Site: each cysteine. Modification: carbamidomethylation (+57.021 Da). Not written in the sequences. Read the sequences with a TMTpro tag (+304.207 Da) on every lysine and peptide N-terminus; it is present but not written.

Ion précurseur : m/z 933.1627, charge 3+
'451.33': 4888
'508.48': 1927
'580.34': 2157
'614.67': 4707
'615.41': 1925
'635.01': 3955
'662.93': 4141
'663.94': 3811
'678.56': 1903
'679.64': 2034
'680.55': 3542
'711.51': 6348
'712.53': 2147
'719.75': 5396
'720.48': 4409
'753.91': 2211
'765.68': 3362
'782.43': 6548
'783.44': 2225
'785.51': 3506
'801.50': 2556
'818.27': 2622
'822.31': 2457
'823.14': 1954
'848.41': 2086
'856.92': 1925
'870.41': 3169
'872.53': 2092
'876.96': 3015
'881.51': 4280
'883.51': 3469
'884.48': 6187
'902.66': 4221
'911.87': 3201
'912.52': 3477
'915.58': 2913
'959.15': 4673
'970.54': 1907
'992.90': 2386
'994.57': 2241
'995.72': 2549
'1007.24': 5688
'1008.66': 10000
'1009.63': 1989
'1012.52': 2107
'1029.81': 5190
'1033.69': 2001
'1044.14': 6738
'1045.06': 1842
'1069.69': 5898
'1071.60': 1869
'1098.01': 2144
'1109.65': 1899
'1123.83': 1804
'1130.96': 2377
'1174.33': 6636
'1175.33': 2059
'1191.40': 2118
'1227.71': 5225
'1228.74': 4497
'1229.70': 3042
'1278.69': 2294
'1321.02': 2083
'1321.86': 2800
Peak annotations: 451.33 -> y1 +K | 580.34 -> y2 +E | 711.51 -> y3 +M | 782.43 -> y4 +A | 881.51 -> y5 +V | 994.57 -> y6 +L | 822.31 -> b11²⁺ | 902.66 -> b12²⁺ +C | 959.15 -> b13²⁺ +L | 1008.66 -> b14²⁺ +V | 1044.14 -> b15²⁺ +A | 1109.65 -> b16²⁺ +M | 1174.33 -> b17²⁺ +E | 1012.52 -> b6-NH3 | 712.53 -> y3 M+1 | 783.44 -> y4 M+1
Candidate: DVMQNHLLQM(+15.99)LCLVAMEK
ID confidence: tentative, 50%
Runners-up: DVM(+15.99)QNHLLQMLCLVAMEK - tentative, 50%
Organism: Homo sapiens
Measured neutral mass: 2796.466 Da

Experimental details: The sample is from Homo sapiens. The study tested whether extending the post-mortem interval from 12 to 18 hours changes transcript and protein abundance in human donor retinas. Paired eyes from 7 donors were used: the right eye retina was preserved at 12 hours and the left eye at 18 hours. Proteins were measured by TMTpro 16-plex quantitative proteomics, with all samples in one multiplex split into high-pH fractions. Sample conditions: material: retina (macular punch inferior to fovea); mixed in multiplex: post-mortem interval 12 h and 18 h, 7 donors; fraction: high pH fraction 33% acetonitrile. The digesting enzyme was trypsin. Fragment spectra were generated by CID and measured on Orbitrap Eclipse. Fragment masses are of low resolution, good to about 0.5 m/z.